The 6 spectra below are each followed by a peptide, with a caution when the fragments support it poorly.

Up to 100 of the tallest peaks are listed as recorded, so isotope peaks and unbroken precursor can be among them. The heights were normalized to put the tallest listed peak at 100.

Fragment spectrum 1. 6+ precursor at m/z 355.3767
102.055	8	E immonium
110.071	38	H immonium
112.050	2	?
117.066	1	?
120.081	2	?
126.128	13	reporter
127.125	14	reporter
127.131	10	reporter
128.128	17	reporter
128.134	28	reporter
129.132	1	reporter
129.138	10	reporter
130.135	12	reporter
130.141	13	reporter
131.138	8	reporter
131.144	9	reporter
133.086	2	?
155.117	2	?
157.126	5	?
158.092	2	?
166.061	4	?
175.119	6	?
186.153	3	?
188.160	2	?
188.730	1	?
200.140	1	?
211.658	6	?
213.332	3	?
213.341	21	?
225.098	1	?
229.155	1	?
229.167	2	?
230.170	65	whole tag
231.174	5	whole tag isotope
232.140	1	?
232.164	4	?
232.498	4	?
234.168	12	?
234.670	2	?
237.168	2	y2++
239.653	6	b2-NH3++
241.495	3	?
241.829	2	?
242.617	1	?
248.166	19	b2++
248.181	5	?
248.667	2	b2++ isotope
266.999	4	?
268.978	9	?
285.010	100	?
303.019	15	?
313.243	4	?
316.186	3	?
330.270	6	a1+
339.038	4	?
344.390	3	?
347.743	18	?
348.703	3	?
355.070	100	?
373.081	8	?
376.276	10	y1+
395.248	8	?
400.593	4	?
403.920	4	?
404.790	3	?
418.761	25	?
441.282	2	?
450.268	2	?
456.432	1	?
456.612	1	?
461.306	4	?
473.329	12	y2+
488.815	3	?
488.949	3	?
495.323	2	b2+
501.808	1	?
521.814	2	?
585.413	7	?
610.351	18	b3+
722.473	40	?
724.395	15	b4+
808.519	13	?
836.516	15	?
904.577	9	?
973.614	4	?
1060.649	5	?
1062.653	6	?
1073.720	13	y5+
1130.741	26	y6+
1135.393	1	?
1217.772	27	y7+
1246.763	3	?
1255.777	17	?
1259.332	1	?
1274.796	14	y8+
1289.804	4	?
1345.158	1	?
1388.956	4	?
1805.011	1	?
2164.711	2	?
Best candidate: [TMT6plex]-KHDNEGSGSK[TMT6plex]RPK[TMT6plex] 70% or K[TMT6plex]HDNEGSGSK[TMT6plex]RPK[TMT6plex] 25%
The peaks do not settle the modification site.

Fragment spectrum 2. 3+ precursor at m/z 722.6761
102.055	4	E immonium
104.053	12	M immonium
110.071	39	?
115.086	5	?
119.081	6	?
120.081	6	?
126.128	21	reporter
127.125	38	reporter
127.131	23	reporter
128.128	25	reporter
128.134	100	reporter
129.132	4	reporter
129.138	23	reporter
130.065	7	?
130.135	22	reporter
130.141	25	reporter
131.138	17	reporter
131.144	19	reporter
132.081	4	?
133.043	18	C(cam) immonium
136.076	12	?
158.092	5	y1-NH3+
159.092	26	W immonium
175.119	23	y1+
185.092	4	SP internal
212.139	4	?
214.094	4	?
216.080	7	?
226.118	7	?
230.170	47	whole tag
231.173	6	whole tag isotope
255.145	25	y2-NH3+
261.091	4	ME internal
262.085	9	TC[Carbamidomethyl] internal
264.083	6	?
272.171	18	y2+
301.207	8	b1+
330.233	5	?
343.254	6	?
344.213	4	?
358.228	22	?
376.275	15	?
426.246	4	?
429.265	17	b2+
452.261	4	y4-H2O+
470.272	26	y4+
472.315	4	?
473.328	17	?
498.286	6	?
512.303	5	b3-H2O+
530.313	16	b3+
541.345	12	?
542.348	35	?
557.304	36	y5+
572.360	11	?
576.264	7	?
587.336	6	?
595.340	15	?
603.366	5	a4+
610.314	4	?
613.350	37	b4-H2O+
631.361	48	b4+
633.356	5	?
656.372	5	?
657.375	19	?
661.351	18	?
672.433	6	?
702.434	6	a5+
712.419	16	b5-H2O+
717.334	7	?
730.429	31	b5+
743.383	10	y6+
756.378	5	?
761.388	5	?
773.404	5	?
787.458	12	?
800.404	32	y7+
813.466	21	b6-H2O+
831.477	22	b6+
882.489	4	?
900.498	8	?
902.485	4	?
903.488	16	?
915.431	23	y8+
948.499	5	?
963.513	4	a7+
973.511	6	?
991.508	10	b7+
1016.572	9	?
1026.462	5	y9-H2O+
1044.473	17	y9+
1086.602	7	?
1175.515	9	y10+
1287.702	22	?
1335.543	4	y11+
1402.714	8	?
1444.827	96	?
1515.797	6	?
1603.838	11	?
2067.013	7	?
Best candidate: [TMT6plex]-AQTTVTC[Carbamidomethyl]MEN[Deamidated]GWSPTPR 99%

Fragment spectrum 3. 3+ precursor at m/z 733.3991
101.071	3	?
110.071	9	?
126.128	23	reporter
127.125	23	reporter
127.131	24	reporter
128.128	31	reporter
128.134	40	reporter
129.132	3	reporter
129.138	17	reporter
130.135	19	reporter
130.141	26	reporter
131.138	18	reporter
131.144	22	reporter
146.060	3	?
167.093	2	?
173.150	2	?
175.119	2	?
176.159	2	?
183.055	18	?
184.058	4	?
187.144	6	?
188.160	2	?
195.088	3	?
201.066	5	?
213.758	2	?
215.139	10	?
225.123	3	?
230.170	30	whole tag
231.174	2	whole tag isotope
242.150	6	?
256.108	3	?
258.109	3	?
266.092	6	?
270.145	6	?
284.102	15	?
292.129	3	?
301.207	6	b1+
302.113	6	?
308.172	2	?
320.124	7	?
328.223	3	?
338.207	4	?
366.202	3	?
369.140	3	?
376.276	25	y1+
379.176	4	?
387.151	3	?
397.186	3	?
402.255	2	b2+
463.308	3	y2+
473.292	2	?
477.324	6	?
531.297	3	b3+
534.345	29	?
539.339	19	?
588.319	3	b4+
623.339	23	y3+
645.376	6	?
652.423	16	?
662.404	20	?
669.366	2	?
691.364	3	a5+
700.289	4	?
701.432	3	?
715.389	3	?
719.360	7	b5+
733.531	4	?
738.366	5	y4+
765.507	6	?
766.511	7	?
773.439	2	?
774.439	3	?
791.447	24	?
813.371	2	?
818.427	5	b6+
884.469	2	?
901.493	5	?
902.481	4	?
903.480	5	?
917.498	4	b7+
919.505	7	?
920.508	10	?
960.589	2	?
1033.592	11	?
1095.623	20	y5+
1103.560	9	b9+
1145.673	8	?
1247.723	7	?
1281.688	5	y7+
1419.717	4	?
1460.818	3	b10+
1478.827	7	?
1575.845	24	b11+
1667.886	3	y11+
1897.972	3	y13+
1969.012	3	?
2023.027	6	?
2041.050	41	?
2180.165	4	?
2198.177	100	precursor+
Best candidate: [TMT6plex]-ATEGMVVADK[TMT6plex]N[Deamidated]C[Carbamidomethyl]SK[TMT6plex] 99%

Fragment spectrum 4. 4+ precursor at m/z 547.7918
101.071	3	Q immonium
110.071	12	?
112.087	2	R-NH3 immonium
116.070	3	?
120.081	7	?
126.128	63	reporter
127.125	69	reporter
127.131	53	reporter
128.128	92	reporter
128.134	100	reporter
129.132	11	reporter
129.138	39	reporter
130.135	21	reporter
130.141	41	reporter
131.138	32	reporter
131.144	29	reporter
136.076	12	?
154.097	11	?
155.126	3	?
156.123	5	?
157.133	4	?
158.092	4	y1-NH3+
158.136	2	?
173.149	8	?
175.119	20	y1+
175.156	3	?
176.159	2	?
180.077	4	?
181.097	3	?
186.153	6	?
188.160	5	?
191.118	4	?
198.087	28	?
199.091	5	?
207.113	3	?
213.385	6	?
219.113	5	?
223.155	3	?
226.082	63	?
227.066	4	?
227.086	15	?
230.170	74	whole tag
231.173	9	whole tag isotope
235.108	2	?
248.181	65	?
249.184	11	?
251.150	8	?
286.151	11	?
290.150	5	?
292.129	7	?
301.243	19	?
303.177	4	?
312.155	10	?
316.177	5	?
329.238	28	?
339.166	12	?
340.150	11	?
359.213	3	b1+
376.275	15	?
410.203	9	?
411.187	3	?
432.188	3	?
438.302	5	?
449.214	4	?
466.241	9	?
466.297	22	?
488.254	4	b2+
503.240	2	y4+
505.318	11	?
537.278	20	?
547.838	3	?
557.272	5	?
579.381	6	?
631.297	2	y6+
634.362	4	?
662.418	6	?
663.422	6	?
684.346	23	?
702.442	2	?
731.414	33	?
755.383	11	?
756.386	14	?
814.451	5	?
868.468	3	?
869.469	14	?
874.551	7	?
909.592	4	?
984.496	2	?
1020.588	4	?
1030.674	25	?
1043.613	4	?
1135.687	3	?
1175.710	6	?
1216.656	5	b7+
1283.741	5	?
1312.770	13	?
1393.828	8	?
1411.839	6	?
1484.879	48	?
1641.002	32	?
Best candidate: [TMT6plex]-EEAQGDK[TMT6plex]IIDGAPC[Carbamidomethyl]AR 75%

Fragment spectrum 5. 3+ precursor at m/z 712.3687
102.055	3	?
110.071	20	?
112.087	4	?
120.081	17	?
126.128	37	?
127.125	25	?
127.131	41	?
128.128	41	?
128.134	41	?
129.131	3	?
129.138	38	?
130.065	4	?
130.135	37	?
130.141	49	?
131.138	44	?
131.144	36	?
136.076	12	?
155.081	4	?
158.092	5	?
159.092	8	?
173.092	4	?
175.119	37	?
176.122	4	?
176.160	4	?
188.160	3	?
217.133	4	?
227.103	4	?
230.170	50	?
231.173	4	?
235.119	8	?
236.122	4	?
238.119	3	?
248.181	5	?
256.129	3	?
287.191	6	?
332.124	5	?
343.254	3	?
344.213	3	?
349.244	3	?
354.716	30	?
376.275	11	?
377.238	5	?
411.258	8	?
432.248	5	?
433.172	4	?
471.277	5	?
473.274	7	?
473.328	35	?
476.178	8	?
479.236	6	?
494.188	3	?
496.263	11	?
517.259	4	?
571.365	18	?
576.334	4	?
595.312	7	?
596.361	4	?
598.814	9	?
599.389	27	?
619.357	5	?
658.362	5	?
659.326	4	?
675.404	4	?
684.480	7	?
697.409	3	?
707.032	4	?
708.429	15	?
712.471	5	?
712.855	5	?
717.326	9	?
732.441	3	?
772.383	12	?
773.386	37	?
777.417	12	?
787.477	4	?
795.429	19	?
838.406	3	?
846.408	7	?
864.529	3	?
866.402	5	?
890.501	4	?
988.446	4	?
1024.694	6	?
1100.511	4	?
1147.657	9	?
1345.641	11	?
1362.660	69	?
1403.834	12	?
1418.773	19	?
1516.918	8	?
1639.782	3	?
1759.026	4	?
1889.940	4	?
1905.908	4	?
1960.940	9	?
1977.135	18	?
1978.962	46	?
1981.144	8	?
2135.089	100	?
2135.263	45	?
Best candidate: unassigned

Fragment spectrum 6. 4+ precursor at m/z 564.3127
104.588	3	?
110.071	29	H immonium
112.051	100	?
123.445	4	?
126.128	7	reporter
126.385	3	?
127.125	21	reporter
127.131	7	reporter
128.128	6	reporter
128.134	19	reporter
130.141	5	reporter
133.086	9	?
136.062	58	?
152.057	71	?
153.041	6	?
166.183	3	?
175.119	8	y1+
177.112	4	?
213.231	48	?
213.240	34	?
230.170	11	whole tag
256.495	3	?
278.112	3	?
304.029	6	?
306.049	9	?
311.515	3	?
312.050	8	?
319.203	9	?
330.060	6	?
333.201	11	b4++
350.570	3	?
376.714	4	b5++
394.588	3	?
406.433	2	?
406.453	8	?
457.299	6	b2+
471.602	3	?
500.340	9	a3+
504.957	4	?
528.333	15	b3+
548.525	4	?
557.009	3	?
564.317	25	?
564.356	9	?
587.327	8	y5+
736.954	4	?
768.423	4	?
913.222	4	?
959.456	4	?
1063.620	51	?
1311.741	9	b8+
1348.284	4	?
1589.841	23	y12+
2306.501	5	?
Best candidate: [TMT6plex]-LNAHSSK[TMT6plex]DEVQNAVQR 85%

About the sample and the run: Organism of origin: Homo sapiens. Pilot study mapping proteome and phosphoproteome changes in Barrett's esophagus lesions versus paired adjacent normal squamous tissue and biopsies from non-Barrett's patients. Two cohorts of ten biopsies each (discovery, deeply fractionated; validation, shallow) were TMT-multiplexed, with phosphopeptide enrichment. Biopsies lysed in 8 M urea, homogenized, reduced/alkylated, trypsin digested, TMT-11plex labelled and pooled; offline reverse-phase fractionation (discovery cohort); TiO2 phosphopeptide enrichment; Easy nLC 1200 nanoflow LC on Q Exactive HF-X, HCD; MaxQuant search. Proteins were digested with trypsin. Data acquired on Q Exactive HF-X. Fragment m/z values are singly charged equivalents where a charge could be assigned, and as recorded otherwise.